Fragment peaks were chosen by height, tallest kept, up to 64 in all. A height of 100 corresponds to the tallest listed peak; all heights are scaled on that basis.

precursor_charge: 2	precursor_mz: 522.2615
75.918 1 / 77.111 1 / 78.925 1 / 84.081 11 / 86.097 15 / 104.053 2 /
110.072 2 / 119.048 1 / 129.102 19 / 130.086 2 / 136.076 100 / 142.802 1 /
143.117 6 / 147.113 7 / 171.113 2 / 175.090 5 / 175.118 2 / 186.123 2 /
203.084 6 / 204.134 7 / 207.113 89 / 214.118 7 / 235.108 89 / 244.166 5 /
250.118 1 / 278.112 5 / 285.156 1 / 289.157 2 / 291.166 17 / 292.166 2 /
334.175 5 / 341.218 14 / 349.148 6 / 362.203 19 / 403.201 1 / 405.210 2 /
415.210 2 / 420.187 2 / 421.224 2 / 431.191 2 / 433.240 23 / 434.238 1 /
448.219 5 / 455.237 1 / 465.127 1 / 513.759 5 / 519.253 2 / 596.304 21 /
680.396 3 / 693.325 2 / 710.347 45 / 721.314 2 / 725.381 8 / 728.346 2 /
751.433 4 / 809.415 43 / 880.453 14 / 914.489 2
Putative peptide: YAVNYAASGK
Reliability: secure, 99%
Lower-ranked matches: none close
Modified residues: none | Formula: C47H70N12O15 | Explained intensity: 85% | Cleavages seen: 9 of 9 | Protein match: Pyruvate dehydrogenase E1 component subunit alpha (PSYICH_LOCUS2013, A0A9P0CGI7) | Position in protein: 267-276 | Protein's organism: Psylliodes chrysocephalus | Observed mass: 1042.508 Da | Residues the ladder does not order: none
Matched peaks: 147.113 (y1+), 204.134 (y2+), 291.166 (y3+), 362.203 (y4+), 433.240 (y5+), 596.304 (y6+), 710.347 (y7+), 809.415 (y8+), 405.210 (y8++), 880.453 (y9+), 235.108 (b2+), 334.175 (b3+), 448.219 (b4+), 129.102 (y1-H2O+), 130.086 (y1-NH3+), 186.123 (y2-H2O+), 693.325 (y7-NH3+), 431.191 (b4-NH3+), 207.113 (a2+), 143.117 (int AV-CO), 171.113 (int AV), 214.118 (int VN), 250.118 (int NY-CO), 278.112 (int NY), 285.156 (int AVN), 349.148 (int NYA), 420.187 (int NYAA), 84.081 (immonium K-NH3), 136.076 (immonium Y)

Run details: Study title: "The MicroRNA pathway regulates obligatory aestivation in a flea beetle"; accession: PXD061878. Species sampled: Psylliodes chrysocephalus. Peptides were produced with trypsin as the protease. Spectra were recorded on Q Exactive using HCD fragmentation.